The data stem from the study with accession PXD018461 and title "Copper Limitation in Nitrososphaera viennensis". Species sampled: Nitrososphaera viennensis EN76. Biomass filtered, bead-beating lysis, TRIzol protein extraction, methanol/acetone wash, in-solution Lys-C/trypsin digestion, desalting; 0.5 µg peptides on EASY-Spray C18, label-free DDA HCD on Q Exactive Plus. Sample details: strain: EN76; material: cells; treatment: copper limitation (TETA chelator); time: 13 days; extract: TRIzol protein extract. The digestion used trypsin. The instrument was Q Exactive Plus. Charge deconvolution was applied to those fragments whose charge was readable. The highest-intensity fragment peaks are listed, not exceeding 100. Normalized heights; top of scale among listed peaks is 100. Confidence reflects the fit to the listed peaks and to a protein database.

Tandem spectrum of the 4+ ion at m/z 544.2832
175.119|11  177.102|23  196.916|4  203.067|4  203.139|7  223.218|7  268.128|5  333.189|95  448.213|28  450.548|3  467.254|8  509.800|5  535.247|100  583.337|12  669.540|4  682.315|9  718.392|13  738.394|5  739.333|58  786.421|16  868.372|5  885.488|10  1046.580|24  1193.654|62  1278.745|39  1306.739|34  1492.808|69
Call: RELGRHPSIFLEGFSDGTR - 0.99
PTMs: none; Monoisotopic mass: 2173.1028 Da; Error: +0.4 ppm; Bond coverage: 10 of 18; Source protein: Riboflavin kinase (ribK, A0A060HLP7); Protein positions: 148-166; Taxon: Nitrososphaera viennensis; Precursor neutral mass: 2173.104 Da; Order not fixed by the main ion series: R1-S8, G17-T18
Assignments: 175.119 y1+, 203.067 int. SD, 268.128 y5++, 333.189 y3+, 448.213 y4+, 467.254 b8++, 535.247 y5+, 682.315 y6+, 718.392 b12++, 738.394 b13-NH3++, 739.333 y7+, 868.372 y8+, 1046.580 b9+, 1193.654 b10+, 1278.745 a11+, 1306.739 b11+, 1492.808 b13+